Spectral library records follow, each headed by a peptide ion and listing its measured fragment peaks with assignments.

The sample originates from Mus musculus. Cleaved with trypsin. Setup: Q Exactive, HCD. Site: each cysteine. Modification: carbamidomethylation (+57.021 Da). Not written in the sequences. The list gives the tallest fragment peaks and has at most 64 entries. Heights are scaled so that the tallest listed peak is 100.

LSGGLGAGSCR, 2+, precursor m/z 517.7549
72.081: 3
84.045: 2
84.081: 17
86.097: 100 (imm(L/I))
101.071: 2 (internal-GA-CO)
102.055: 3
107.049: 1
110.071: 2
112.087: 2 (imm(R-NH3))
125.107: 3
128.070: 2
128.107: 1
129.065: 2 (internal-GA)
129.102: 25
130.086: 5
136.075: 2
143.117: 4 (internal-GL-CO)
145.060: 2 (internal-SG)
147.112: 5
155.117: 3
158.091: 1 (y1-NH3)
171.112: 2 (internal-GL)
173.128: 21 (a2)
175.118: 9 (y1)
183.112: 4 (b2-H2O)
201.122: 13 (b2)
202.081: 11 (internal-SGG)
206.198: 5
206.210: 7
211.143: 2
213.123: 2
228.133: 3 (internal-GGL)
240.133: 6 (b3-H2O)
258.144: 4 (b3)
269.184: 3
270.144: 4
276.154: 2
287.170: 12 (a4)
297.155: 3 (b4-H2O)
302.876: 2
315.165: 11 (b4)
318.122: 3 (y2-NH3)
328.196: 1
335.148: 2 (y2)
354.177: 2
383.227: 2
400.253: 6
405.155: 2 (y3-NH3)
408.691: 2 (y9-H2O(2+))
422.179: 2 (y3)
452.206: 2 (y10-H2O(2+))
462.175: 2 (y4-NH3)
479.202: 20 (y4)
550.238: 15 (y5)
590.233: 3 (y6-NH3)
599.373: 2
601.299: 1
607.259: 71 (y6)
720.343: 10 (y7)
777.363: 8 (y8)
834.386: 32 (y9)
903.408: 3 (y10-H2O)
921.417: 27 (y10)
931.396: 1
How sure: 0.99